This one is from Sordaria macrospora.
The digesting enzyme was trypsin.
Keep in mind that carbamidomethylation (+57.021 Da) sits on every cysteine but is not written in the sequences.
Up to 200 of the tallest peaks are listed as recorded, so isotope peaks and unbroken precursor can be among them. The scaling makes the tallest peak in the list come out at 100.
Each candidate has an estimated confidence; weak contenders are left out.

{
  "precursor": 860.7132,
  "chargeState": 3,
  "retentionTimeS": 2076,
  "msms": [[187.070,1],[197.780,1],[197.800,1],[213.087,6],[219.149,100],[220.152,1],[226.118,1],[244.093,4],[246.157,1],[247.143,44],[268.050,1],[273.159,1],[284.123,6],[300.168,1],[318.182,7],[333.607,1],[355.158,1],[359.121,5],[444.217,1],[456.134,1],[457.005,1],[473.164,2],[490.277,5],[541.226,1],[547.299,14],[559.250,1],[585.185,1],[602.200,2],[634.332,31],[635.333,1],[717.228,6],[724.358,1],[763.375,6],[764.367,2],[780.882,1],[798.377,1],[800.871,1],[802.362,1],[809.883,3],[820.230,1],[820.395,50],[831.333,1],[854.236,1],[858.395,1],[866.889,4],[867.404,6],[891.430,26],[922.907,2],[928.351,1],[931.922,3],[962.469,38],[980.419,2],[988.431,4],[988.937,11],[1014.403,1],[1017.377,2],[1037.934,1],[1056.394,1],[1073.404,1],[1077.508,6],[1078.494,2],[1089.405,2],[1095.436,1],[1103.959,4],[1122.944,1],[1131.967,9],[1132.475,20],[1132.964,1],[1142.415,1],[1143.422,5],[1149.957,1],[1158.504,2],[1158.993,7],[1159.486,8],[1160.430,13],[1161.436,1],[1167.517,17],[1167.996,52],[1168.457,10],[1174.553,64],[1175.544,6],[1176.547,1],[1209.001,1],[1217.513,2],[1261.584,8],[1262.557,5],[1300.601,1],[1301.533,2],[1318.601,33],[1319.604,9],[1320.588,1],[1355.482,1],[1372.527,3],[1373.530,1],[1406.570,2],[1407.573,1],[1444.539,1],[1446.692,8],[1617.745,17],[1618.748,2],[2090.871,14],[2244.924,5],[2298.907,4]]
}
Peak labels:
219.149  a2
1174.553  y12
1167.996  b24^2
820.395  y8
247.143  b2
962.469  y10
1318.601  y14
634.332  y6
891.430  y9
1132.475  y23^2+i
1617.745  y17
1167.517  y24^2
547.299  y5
2090.871  b22
1319.604  y14+i
1131.967  y23^2
1159.486  b24-H2O^2+i
1446.692  y15
1261.584  y13
1158.993  b24-H2O^2
318.182  b3
213.087  int. PD
1077.508  y11
763.375  y7
284.123  int. PDA
2244.924  y23-H2O
359.121  int. DNE
490.277  y4
866.889  y18^2
244.093  int. NE
988.431  y20^2
1406.570  b14
1158.504  y24-H2O^2
1301.533  b13-H2O
922.907  y19-NH3^2
1618.748  y17+i
1300.601  y14-H2O
541.226  int. PDAAGE
858.395  y18-NH3^2
831.333  b8-NH3
246.157  y2
780.882  y16^2
355.158  int. PDAA
1407.573  b14+i
800.871  y17-NH3^2
220.152  a2+i
187.070  int. DA
300.168  b3-H2O
635.333  y6+i
Putative peptide: FVAGDDNEDGNKGSPDAAGESGPFAR - very strong, 99%
Elemental formula: C107H158N32O43
Mass error: +0.7 ppm
Bonds covered: 19 of 25
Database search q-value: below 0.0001
Species: Sordaria macrospora